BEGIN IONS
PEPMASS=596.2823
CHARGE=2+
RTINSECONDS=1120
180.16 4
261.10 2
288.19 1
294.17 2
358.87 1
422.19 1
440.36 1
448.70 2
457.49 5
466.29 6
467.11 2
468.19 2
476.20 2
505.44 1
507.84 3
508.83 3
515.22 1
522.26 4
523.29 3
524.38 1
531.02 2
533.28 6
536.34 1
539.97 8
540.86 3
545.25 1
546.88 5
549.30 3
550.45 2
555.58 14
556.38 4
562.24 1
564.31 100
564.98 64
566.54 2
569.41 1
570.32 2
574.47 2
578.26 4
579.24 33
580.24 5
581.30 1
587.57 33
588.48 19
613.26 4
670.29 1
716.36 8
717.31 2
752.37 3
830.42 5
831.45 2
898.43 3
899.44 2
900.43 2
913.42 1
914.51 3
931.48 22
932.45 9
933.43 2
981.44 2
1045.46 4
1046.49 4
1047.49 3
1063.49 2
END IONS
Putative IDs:
1. LM[Oxidation]TNHGGGNFK (almost certain, 99%)
Chemical formula: C50H78N16O16S; Precursor error: -0.2 ppm; Explained intensity: 33%; Backbone bonds with an ion: 7 of 10; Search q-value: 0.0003; Protein: Histidine--tRNA ligase (hisS, P60908); Protein's organism: Escherichia coli; Observed mass: 1190.550 Da
Annotation: precursor-H2O++ = 587.57, y6 = 579.24, y9 = 931.48, y9 isotope = 932.45, y7 = 716.36, y9++ = 466.29, y6 isotope = 580.24, y8 = 830.42, b10 = 1045.46, b5 = 613.26, y5 = 522.26, y9-NH3 = 914.51, b9 = 898.43, y8 isotope = 831.45, b2 = 261.10, y7 isotope = 717.31, y2 = 294.17, b9 isotope = 899.44, b6 = 670.29

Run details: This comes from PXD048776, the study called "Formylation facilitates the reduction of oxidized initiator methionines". The material is from Escherichia coli. Sample conditions: method: C18 nanoLC, Orbitrap Fusion Lumos, positive mode, DDA CID. The peptides come from proteins digested with trypsin. Fragmentation: CID. MS2 resolution: low (0.5 m/z tolerance).